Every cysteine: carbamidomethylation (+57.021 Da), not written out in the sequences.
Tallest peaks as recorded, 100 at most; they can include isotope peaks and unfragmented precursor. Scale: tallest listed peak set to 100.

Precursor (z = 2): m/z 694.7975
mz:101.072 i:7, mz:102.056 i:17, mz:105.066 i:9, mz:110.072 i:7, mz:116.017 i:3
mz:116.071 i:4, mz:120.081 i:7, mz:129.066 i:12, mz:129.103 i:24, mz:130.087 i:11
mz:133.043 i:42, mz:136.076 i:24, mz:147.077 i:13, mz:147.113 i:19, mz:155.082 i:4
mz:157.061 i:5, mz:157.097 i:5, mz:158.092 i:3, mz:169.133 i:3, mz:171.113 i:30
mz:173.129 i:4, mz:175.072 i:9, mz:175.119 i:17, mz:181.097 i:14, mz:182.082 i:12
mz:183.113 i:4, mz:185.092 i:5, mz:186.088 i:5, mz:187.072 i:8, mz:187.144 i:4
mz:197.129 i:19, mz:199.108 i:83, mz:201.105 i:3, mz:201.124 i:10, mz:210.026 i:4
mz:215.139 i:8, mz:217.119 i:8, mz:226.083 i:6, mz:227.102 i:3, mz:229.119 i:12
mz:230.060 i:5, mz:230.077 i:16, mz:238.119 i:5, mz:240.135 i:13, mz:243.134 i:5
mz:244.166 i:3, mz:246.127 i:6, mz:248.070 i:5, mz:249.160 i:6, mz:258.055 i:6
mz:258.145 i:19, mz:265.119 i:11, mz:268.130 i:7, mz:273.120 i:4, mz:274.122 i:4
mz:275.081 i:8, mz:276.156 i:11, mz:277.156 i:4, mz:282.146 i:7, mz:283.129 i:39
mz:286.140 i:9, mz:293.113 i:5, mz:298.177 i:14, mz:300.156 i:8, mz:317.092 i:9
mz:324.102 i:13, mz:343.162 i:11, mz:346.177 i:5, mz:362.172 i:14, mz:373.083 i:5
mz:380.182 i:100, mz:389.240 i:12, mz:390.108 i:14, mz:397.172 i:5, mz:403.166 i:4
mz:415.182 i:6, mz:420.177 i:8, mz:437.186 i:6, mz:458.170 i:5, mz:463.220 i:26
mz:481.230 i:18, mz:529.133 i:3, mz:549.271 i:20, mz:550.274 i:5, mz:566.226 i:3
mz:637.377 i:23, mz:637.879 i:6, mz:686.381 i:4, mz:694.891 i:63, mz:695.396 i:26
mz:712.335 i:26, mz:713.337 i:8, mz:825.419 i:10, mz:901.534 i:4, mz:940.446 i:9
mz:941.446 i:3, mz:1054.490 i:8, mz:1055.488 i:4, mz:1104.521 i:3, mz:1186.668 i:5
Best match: SSCNDIYCIEK - 99%
Modifications: only the fixed ones; Elemental formula: C56H89N15O22S2; Monoisotopic mass: 1387.5748 Da; Share of listed intensity explained: 26%; Residues the ladder does not order: none
Fragment ions: Imm-E at 102.056; y1-H2O at 129.103; y1-NH3 at 130.087; Imm-C(cam) at 133.043; Imm-Y at 136.076; a2 at 147.077; y1 at 147.113; b2-H2O at 157.061; b2 at 175.072; y2-H2O at 258.145; y2 at 276.156; y2 isotope at 277.156; b3-H2O at 317.092; y3 at 389.240; y4 at 549.271; y4 isotope at 550.274; y5 at 712.335; y5 isotope at 713.337; y6 at 825.419; y7 at 940.446; y7 isotope at 941.446; y8 at 1054.490; y8 isotope at 1055.488

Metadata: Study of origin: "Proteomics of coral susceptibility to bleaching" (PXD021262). Sample details: organism: Montipora capitata; material: coral tissue and skeletal matrix. The peptides result from digestion with trypsin. Setup: Q Exactive, HCD.